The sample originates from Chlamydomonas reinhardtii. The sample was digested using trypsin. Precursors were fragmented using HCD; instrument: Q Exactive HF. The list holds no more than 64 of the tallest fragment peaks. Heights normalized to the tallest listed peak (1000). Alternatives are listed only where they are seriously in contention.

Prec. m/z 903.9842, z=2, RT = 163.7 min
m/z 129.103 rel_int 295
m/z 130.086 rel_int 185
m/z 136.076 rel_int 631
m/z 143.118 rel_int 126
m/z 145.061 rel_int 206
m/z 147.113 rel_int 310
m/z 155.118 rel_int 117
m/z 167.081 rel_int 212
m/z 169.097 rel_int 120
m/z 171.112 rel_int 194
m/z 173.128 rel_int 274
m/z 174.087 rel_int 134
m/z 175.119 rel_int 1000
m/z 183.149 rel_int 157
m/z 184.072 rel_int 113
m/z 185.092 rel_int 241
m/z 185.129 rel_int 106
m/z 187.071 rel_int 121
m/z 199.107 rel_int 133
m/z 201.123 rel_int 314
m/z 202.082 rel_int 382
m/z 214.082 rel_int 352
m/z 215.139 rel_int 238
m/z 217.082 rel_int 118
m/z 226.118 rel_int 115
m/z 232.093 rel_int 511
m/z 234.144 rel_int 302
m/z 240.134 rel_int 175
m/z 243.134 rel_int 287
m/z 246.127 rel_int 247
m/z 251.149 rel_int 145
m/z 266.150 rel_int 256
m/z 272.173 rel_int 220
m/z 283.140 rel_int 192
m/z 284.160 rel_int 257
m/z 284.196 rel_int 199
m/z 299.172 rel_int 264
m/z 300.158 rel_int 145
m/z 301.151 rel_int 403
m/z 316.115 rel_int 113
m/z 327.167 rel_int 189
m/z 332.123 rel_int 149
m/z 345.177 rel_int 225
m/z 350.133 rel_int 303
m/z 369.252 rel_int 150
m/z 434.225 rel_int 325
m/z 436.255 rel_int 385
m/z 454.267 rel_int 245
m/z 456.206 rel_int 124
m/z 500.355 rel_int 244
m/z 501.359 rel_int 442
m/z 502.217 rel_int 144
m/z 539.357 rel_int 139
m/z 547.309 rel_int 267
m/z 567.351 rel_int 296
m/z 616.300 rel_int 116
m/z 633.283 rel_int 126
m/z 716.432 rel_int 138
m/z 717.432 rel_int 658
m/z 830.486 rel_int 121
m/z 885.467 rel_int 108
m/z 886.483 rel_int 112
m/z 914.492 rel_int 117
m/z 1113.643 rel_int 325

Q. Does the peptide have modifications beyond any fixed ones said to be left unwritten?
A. No, there is none to report.

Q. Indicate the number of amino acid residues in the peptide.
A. 18 residues.

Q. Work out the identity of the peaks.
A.
- 147.113: y1
- 234.144: y2
- 434.225: y4
- 547.309: y5
- 1113.643: y11
- 145.061: b2
- 232.093: b3
- 345.177: b4
- 129.103: y1-H2O
- 130.086: y1-NH3
- 214.082: b3-H2O
- 327.167: b4-H2O
- 456.206: b5-H2O
- 266.150: internal PSV-H2O
- 284.160: internal PSV
- 284.196: internal LGI
- 300.158: internal LEG
- 332.123: internal EGY-H2O
- 350.133: internal EGY
- 454.267: internal PSVLG
- 567.351: internal PSVLGI
- 136.076: imm Y

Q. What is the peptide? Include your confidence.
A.
- SGSLEGYPSVLGIIAESK	99%

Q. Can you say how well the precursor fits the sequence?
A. The mass error is +7.1 ppm, as the calculated m/z is 903.9778.

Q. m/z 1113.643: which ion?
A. The m/z 1113.643 peak is y11, meaning the last 11 residues (PSVLGIIAESK), charge 1+.

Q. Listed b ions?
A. b2, b3 and b4.